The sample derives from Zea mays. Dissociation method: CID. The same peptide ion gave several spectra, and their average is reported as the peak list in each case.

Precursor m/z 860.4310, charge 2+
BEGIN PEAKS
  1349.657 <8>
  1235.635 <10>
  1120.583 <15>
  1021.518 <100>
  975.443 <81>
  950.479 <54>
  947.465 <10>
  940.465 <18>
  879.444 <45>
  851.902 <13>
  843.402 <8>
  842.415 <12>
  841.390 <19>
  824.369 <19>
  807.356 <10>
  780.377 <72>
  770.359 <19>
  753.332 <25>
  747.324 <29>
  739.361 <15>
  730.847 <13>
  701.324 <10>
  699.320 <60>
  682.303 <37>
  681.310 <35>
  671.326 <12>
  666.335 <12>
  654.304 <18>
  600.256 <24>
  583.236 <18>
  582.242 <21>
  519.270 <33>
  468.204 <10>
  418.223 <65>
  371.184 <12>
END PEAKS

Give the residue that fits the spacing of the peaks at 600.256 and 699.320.
Gap 99.064: valine (V), residue mass 99.068.

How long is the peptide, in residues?
The peptide is 16 residues long.

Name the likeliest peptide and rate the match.
ELQDNVAAVNFTPSSK (0.99)

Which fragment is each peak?
418.223 y4
519.270 y5
666.335 y6
780.377 y7
879.444 y8
950.479 y9
1021.518 y10
1120.583 y11
1349.657 y13
739.361 y14++
371.184 b3
600.256 b5
699.320 b6
770.359 b7
841.390 b8
940.465 b9
730.847 y14-NH3++
468.204 b4-H2O
582.242 b5-H2O
681.310 b6-H2O
682.303 b6-NH3
753.332 b7-NH3
824.369 b8-NH3
671.326 a6
851.902 precursor-NH3++

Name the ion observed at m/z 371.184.
You are looking at b3 at m/z 371.184, which corresponds to the first 3 residues (ELQ), charge 1+.

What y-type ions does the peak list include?
y4, y5, y6, y7, y8, y9, y10, y11, y13 and y14.

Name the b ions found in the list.
b3, b5, b6, b7, b8 and b9.

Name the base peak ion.
The peak at m/z 1021.518 is assigned to y10, which represents the last 10 residues (AAVNFTPSSK), charge 1+.